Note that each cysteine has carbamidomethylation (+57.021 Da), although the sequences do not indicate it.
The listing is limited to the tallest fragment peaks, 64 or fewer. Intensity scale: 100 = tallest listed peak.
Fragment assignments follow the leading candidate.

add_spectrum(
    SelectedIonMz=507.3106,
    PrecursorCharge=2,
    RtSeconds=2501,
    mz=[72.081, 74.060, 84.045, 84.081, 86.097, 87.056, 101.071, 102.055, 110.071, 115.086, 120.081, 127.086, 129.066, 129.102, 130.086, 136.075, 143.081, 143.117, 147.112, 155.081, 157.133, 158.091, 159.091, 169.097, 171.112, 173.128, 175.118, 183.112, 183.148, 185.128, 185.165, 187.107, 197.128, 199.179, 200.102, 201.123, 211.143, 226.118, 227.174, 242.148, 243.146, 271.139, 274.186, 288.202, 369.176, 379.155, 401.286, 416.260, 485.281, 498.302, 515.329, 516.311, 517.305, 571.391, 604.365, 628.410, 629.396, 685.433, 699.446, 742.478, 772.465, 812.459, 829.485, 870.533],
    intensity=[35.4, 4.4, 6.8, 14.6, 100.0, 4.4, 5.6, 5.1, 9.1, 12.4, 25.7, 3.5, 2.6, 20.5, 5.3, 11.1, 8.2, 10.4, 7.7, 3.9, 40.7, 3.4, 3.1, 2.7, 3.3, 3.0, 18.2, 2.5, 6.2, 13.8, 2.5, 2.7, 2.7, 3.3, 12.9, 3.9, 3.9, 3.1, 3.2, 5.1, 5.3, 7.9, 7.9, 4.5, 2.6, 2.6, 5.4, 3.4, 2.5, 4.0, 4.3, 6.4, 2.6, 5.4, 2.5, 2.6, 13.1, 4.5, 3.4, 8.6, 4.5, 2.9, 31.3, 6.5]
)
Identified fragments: {"175.118": "y1+ +R", "274.186": "y2+ +V", "516.311": "y4+ +IE", "629.396": "y5+ +I", "742.478": "y6+ +I", "870.533": "y8+ +GA", "143.081": "b2+ +AA", "200.102": "b3+ +G", "271.139": "b4+ +A", "158.091": "y1-NH3+", "498.302": "y4-H2O+", "115.086": "a2+", "243.146": "a4+", "101.071": "AG-CO internal", "129.066": "AG internal", "157.133": "AI-CO internal", "185.128": "AI internal", "199.179": "II-CO internal", "227.174": "II internal", "242.148": "GAI internal", "72.081": "imm V", "84.045": "imm E-H2O", "86.097": "imm L/I", "102.055": "imm E"}
Sequence: AAGAIIIEVR with an M+1 precursor [75%]
Probable co-eluting peptide: QSVALVALGR [z=2] - y4+ 416.260, y5+ 515.329, y6+ 628.410, y7+ 699.446

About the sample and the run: Origin (species): Phaeodactylum tricornutum. Recorded for this sample: material: cells. Protease for the digest: trypsin. Instrument: Q Exactive Plus.